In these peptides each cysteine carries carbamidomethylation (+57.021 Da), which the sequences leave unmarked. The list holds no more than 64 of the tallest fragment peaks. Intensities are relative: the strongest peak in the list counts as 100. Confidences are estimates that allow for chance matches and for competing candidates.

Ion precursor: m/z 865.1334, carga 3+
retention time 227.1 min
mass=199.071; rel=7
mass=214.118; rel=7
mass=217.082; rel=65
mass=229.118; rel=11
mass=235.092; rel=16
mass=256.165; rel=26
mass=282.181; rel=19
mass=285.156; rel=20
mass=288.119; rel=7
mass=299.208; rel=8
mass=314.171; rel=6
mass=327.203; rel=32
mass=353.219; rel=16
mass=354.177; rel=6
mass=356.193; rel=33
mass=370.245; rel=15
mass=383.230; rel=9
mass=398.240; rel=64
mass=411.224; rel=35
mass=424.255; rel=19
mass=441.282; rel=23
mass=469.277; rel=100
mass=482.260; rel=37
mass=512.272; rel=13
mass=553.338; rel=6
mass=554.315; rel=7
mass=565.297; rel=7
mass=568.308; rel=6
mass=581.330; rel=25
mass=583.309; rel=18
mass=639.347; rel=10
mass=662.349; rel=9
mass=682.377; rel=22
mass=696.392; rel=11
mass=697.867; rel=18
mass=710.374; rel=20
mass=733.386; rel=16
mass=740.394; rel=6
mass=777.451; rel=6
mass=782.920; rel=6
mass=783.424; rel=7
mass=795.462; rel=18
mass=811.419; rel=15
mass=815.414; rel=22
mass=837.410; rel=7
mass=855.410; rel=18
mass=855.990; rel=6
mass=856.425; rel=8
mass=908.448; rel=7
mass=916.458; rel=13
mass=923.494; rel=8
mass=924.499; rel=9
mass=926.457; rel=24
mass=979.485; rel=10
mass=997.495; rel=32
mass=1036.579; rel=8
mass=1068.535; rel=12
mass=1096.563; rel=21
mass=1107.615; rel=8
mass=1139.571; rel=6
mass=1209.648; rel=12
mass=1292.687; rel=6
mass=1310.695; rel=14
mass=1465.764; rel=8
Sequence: AALAAAPAGQTLATDAAVLTPALEAVES 90%
Elemental formula: C113H189N29O40 | Precursor error: +5.3 ppm | Share of listed intensity explained: 54% | Bonds covered: 11 of 27
Peak labels:
  235.092 y(2)
  815.414 y(8)
  916.458 y(9)
  256.165 b(3)
  327.203 b(4)
  398.240 b(5)
  469.277 b(6)
  923.494 b(11)
  1036.579 b(12)
  1107.615 b(13)
  1465.764 b(17)
  217.082 y(2)-H2O
  299.208 a(4)
  370.245 a(5)
  441.282 a(6)
  214.118 int AAA
  282.181 int PAL
  288.119 int ATD
  314.171 int ALE
  354.177 int PAGQ
  383.230 int LTPA
  411.224 int PALE
  482.260 int PALEA
  568.308 int PAGQTL
  581.330 int PALEAV
  924.499 b(11) 13C

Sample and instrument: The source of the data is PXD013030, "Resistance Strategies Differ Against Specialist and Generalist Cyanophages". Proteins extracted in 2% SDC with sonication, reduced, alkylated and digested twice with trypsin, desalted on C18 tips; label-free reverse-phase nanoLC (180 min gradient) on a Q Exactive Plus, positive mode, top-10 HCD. Sample conditions: organism: Synechococcus; treatment: cyanophage infection. Enzymatic digestion was performed using trypsin. MS/MS fragmentation: HCD.